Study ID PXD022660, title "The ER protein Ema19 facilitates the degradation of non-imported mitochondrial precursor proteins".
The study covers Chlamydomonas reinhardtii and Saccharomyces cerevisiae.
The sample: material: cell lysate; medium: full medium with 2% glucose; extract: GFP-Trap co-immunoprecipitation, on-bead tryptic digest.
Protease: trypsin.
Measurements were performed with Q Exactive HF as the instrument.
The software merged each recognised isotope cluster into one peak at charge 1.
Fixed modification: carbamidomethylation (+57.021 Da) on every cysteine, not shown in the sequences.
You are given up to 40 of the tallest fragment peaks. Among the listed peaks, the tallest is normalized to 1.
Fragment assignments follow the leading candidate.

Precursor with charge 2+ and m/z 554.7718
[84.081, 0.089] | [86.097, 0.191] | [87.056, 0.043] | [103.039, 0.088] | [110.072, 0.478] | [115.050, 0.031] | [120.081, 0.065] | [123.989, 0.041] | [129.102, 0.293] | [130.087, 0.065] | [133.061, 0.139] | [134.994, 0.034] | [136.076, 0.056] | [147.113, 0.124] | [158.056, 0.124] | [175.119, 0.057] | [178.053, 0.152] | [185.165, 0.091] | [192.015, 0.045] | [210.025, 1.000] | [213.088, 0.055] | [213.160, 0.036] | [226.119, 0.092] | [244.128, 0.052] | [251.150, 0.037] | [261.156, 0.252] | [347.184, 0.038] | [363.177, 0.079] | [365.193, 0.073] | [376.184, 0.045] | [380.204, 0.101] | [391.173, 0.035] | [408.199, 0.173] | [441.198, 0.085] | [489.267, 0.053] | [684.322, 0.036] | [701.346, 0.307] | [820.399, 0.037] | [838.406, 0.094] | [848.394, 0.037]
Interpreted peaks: 84.08 imm(K-NH3), 86.10 imm(L/I), 87.06 imm(N), 110.07 imm(H), 129.10 y1-H2O, 130.09 y1-NH3, 147.11 y1, 158.06 b1, 213.09 internal PD, 244.13 y2-NH3, 251.15 internal LH, 261.16 y2, 376.18 y3, 380.20 a3, 391.17 b3-NH3, 408.20 b3, 441.20 internal PDID, 489.27 y4, 684.32 y6-NH3, 701.35 y6, 820.40 y7-H2O, 838.41 y7, 848.39 b7
Interpretation: (+43.01)-NLHPDIDNK
ID confidence: probable
Could also be: none
Formula: C46H73N15O17
Error: -1.7 ppm
Explained intensity: 57%
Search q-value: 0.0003
Order not shown by the fragments: P4-D5